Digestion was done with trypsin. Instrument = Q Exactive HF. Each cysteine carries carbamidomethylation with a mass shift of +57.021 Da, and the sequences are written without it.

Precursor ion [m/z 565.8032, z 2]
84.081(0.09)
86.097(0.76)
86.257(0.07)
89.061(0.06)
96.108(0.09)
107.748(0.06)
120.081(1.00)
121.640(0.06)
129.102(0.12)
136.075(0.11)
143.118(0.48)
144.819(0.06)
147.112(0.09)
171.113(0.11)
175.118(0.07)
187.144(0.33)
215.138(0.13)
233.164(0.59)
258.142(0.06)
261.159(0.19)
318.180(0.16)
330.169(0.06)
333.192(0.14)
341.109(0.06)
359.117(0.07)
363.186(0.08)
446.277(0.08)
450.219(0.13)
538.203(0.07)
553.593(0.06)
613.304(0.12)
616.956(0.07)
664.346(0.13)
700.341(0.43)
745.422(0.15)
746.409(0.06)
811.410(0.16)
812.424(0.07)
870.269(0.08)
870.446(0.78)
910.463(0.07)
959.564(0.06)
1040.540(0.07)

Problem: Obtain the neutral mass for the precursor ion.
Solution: Computed: 1129.592 Da. Method: (m/z − 1.00728) × 2.

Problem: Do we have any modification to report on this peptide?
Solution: No reportable modification.

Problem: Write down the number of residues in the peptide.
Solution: Length: 10 residues.

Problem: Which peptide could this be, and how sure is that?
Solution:
1) FLGISGFFSR [0.99]

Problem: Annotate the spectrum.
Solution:
86.097: immonium L/I
120.081: immonium F
143.118: int(LG-CO)
171.113: int(LG)
175.118: y(1)
233.164: a(2)
258.142: int(GIS)
261.159: b(2)
318.180: b(3)
613.304: y(5)
700.341: y(6)
870.446: y(8)

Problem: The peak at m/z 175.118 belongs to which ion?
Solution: For m/z 175.118, the assignment is y(1): the last residue (R), charge 1+.

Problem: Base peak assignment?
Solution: The signal at m/z 120.081 is annotated immonium F: the immonium ion of phenylalanine.

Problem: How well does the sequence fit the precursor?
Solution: From the calculated m/z, 565.8033, an error of -0.2 ppm follows.